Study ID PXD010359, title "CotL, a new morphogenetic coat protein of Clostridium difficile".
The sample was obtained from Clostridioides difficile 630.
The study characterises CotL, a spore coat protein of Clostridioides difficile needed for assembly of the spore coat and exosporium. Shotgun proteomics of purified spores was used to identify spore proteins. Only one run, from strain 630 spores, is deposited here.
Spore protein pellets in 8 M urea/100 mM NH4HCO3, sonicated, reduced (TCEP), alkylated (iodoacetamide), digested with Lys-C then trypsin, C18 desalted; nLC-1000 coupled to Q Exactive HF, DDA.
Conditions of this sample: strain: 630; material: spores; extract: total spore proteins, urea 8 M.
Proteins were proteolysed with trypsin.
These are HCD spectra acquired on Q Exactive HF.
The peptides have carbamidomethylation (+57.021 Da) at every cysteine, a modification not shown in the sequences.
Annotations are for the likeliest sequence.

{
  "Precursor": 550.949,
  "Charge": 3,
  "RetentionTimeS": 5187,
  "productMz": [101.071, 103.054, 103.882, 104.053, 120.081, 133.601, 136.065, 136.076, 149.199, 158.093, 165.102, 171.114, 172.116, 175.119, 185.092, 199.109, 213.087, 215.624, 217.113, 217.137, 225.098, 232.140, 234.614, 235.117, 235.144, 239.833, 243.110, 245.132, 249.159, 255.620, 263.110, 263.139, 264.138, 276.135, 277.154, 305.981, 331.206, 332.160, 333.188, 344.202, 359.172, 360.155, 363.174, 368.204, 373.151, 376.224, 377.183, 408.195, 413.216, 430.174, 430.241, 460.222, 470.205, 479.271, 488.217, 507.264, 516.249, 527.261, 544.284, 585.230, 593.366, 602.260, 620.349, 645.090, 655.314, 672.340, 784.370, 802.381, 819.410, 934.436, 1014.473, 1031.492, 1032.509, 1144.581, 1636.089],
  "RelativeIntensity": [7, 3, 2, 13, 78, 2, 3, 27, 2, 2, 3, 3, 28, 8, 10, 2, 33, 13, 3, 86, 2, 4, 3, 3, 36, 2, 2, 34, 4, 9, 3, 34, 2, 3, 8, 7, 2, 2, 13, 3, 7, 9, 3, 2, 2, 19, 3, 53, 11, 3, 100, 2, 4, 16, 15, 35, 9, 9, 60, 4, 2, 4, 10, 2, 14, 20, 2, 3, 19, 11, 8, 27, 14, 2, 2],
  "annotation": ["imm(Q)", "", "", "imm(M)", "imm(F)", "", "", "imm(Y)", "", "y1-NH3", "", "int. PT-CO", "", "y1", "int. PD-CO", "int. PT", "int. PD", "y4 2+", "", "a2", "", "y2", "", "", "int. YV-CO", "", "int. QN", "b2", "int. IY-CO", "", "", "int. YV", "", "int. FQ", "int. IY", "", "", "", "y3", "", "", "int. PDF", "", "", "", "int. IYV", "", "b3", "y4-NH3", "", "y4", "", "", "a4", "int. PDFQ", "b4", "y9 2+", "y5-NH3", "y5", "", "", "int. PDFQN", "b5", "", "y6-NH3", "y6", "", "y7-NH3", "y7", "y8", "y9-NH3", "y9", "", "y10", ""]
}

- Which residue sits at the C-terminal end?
  Arginine [R].

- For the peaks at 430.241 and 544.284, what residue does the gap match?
  gap=114.043; residue=asparagine (N); residue mass=114.043

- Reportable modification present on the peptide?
  None to report.

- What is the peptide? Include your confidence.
  MIYVIPDFQNPTGR - 99%